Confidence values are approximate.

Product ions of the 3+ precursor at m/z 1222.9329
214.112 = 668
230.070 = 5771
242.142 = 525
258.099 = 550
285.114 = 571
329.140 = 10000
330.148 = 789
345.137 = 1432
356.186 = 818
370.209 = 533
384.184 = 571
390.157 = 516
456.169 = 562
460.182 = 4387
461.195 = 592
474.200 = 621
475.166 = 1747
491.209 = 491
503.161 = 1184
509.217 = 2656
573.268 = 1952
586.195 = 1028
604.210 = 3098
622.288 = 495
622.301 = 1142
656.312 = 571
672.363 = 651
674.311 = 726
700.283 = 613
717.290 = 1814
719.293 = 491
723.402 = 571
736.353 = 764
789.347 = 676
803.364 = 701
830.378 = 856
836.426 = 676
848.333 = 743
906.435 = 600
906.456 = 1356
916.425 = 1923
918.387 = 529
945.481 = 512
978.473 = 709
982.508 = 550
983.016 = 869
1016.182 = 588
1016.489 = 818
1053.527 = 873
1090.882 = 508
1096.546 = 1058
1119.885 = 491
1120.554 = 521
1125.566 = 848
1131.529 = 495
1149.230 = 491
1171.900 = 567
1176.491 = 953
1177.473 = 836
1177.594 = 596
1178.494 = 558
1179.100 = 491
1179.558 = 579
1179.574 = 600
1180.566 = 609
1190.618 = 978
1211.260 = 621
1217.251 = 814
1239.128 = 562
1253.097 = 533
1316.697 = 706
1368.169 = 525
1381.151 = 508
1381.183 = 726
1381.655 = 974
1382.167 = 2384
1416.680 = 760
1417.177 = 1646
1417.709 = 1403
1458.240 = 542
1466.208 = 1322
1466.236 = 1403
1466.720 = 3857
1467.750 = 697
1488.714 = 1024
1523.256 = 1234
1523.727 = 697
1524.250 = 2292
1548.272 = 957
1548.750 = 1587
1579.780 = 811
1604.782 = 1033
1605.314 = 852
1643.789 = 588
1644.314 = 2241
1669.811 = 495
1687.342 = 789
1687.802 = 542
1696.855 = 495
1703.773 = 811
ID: DNVMITDEEEIKATNPVATERFGTVAVNLQSSST, almost certain, 99%
Mods: none
Precursor error: +1.0 ppm
Cleavages seen: 18 of 33
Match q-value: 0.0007
Observed mass: 3665.777 Da
Peaks accounted for: 509.22 is y5 | 622.30 is y6 | 736.35 is y7 | 906.46 is y9 | 1696.86 is y16 | 982.51 is y19^2+ | 1125.57 is y22^2+ | 1669.81 is y31^2+ | 329.14 is b3 | 460.18 is b4 | 573.27 is b5 | 674.31 is b6 | 789.35 is b7 | 918.39 is b8 | 1176.49 is b10 | 1488.71 is b13 | 1703.77 is b15 | 1381.18 is b25^2+ | 1416.68 is b26^2+ | 1466.24 is b27^2+ | 1523.26 is b28^2+ | 1579.78 is b29^2+ | 1643.79 is b30^2+ | 1687.34 is b31^2+ | 491.21 is y5-H2O | 656.31 is b6-H2O | 1217.25 is prec-NH3^3+ | 384.18 is int ATNP | 475.17 is int TDEE | 503.16 is int DEEE | 983.02 is y19^2+ M+1 | 1417.18 is b26^2+ M+1

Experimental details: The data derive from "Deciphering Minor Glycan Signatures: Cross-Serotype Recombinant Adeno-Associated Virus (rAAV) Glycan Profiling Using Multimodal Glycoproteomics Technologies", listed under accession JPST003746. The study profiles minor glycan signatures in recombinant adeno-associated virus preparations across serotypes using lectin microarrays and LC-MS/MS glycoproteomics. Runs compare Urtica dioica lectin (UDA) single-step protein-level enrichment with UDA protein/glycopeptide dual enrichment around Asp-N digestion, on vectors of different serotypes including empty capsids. Sample conditions: organism: adeno-associated virus (recombinant vector); material: purified recombinant AAV vector preparation. The peptides come from proteins digested with Asp-N. Instrument of acquisition: timsTOF fleX MALDI-2.